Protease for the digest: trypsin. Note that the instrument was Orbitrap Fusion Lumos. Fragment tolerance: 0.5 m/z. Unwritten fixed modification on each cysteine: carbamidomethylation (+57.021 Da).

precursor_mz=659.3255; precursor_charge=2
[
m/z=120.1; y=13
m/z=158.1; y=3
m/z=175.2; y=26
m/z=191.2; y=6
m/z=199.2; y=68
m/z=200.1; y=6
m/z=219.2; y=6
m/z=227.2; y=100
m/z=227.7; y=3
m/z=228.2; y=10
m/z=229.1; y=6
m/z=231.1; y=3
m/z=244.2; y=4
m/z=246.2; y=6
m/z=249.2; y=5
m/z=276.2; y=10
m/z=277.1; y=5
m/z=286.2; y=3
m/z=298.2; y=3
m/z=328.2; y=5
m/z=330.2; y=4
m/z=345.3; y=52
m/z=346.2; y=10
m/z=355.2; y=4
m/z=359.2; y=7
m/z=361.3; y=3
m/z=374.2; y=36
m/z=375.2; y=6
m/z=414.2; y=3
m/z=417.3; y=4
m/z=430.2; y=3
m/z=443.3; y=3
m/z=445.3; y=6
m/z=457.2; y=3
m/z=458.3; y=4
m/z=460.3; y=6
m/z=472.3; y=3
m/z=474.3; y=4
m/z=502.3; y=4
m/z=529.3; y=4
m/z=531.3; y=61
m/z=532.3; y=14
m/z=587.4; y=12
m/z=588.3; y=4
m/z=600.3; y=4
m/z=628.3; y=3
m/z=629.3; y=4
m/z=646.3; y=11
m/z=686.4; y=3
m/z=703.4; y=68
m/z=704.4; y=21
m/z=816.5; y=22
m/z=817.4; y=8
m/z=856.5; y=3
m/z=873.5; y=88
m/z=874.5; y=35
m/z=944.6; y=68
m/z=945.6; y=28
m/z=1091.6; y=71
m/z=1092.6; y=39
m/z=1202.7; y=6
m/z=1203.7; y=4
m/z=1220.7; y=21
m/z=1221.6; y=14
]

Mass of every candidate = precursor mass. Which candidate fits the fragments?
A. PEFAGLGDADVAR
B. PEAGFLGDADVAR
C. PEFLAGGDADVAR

A. Looking at matched b and y ions, we get 17 for A, 14 for B and 13 for C.

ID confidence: 99%
Fragment assignments:
175.2,y1
246.2,y2
345.3,y3
460.3,y4
531.3,y5
646.3,y6
703.4,y7
816.5,y8
873.5,y9
944.6,y10
1091.6,y11
1220.7,y12
227.2,b2
374.2,b3
445.3,b4
502.3,b5
158.1,y1-NH3
328.2,y3-NH3
443.3,y4-NH3
628.3,y6-H2O
629.3,y6-NH3
686.4,y7-NH3
856.5,y9-NH3
1202.7,y12-H2O
199.2,a2
417.3,a4
474.3,a5
587.4,a6
120.1,imm F
375.2,b3 isotope
532.3,y5 isotope
704.4,y7 isotope
817.4,y8 isotope
874.5,y9 isotope
945.6,y10 isotope
1092.6,y11 isotope
1221.6,y12 isotope